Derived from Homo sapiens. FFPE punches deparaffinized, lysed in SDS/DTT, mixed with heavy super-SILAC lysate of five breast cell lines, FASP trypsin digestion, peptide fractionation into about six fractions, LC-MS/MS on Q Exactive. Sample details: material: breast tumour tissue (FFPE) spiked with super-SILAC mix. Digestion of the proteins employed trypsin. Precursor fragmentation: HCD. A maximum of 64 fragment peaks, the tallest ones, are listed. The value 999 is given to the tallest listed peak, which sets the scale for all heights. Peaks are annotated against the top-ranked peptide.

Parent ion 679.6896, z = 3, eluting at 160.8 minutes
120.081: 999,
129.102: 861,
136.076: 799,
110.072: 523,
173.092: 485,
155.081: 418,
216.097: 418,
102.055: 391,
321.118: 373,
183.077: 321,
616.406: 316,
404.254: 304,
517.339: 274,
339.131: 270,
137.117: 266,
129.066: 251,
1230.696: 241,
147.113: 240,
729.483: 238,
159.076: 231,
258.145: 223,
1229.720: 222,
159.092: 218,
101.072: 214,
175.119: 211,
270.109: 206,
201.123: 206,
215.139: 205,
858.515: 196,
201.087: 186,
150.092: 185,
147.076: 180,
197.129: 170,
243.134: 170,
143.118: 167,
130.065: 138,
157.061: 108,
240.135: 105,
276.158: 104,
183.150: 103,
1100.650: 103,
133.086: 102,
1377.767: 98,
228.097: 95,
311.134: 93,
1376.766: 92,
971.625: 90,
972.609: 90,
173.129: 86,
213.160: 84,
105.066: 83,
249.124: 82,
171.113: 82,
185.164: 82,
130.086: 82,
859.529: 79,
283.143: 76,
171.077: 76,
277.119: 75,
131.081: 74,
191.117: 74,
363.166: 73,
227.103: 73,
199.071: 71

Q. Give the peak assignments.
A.
- 101.072: immonium Q
- 102.055: a1
- 120.081: immonium F
- 129.102: y1-H2O
- 130.086: y1-NH3
- 147.113: y1
- 173.092: a2
- 183.077: b2-H2O
- 201.087: b2
- 258.145: y2-H2O
- 270.109: b3-H2O
- 276.158: y2
- 363.166: SQF internal
- 404.254: y3
- 517.339: y4
- 616.406: y5
- 729.483: y6
- 858.515: y7
- 971.625: y8
- 1100.650: y9
- 1229.720: y10
- 1376.766: y11
- 1377.767: y11 iso1

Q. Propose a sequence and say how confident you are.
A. EASSASQFEELEIVLKEK [high]

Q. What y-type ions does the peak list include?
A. y1, y2, y3, y4, y5, y6, y7, y8, y9, y10 and y11.

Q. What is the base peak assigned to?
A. It is immonium F at m/z 120.081: the immonium ion of phenylalanine.

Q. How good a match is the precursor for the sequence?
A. Calculated m/z 679.6844 implies an error of +7.7 ppm.

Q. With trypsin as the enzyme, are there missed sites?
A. 1, located after K16.